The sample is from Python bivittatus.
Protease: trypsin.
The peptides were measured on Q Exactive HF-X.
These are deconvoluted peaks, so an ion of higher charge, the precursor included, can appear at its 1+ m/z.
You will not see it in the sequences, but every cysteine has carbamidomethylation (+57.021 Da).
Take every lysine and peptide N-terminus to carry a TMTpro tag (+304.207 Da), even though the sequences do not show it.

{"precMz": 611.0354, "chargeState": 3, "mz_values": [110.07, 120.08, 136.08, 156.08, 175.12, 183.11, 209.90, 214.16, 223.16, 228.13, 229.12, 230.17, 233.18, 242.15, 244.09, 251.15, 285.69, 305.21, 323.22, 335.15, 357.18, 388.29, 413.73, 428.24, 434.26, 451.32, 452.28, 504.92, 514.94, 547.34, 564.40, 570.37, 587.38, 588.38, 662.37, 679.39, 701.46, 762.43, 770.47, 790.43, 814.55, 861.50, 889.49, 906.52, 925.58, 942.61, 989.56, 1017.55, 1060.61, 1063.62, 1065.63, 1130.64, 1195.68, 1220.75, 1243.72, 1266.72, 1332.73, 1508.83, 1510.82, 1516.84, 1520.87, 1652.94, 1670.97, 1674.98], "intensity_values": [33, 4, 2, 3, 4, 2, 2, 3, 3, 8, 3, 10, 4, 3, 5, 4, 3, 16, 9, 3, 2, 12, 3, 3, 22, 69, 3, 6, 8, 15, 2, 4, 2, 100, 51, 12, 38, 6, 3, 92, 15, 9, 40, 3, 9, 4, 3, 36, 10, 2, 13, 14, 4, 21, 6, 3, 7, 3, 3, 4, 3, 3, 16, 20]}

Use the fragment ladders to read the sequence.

Precursor neutral mass is 1830.084 Da (m/z 611.0354, charge state 3+).

Here is the y series, read from the C-terminus and starting from water plus a proton (19.018):
y1 451.32: +432.30 = K(+304.21)
y2 588.38: +137.06 = H
y3 701.46: +113.08 = L/I
y4 814.55: +113.09 = L/I
y5 942.61: +128.06 = Q
What remains between the final y ion and the whole peptide (MH+)? 888.48 = a stretch that the mass alone does not identify

Here is the b series, read from the N-terminus and starting from a proton (1.007):
b1 434.26: +433.25 = E with the terminal +304.21
b2 547.34: +113.08 = L/I
b3 662.37: +115.03 = D
b4 790.43: +128.06 = Q
b5 889.49: +99.06 = V
b6 1017.55: +128.06 = Q
b7 1130.64: +113.09 = L/I
b8 1243.72: +113.08 = L/I
Subtracting water and the last b ion from MH+: 569.36 = tentatively H + K(+304.21), order unknown

So the match is ELDQVQILHK, and its mass works out to 1830.086 Da. The ladders do not distinguish L from I.

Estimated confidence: 99%
Fragment matches: 110.07 -> immonium H | 214.16 -> int(QI-CO) | 223.16 -> int(LH-CO) | 228.13 -> int(QV) | 229.12 -> int(LD) | 242.15 -> int(QI) | 244.09 -> int(DQ) | 251.15 -> int(LH) | 305.21 -> cleaved tag | 357.18 -> int(LDQ) | 434.26 -> b1 | 451.32 -> y1 | 547.34 -> b2 | 570.37 -> y2-H2O | 588.38 -> y2 | 662.37 -> b3 | 701.46 -> y3 | 762.43 -> a4 | 790.43 -> b4 | 814.55 -> y4 | 861.50 -> a5 | 889.49 -> b5 | 925.58 -> y5-NH3 | 942.61 -> y5 | 989.56 -> a6 | 1017.55 -> b6 | 1130.64 -> b7 | 1243.72 -> b8